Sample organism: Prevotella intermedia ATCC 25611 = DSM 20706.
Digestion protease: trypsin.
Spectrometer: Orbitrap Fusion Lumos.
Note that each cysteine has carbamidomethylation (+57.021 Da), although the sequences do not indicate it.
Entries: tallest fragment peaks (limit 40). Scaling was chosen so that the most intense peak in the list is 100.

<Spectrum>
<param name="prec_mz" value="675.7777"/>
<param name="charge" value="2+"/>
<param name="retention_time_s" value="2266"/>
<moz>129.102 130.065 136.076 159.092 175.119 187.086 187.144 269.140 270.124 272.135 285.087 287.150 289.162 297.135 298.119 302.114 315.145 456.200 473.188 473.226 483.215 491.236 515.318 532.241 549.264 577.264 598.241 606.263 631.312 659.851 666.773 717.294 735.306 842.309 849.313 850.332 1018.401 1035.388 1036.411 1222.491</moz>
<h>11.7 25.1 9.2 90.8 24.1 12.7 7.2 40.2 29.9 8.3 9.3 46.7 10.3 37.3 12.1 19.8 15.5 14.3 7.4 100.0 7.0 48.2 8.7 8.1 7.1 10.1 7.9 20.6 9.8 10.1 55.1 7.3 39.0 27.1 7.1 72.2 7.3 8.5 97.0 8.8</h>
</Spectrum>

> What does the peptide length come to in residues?
Number of residues: 9.

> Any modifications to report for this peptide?
Yes, report oxidation on W7.

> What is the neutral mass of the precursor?
The value is 1349.541 Da, the product of (m/z − 1.00728) and 2.

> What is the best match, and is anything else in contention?
QWWDEDW(+15.99)NR
Certainty: very likely

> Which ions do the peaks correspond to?
473.226 = a3; 1036.411 = y7; 159.092 = immonium W; 850.332 = y6; 666.773 = precursor-H2O++; 491.236 = y3; 287.150 = a2; 735.306 = y5; 297.135 = b2-H2O; 842.309 = b6-H2O; 175.119 = y1; 606.263 = y4; 302.114 = int WD; 315.145 = b2; 298.119 = b2-NH3; 289.162 = y2; 1222.491 = y8; 272.135 = y2-NH3; 598.241 = b4-H2O; 717.294 = y5-H2O; 1018.401 = y7-H2O; 483.215 = b3-H2O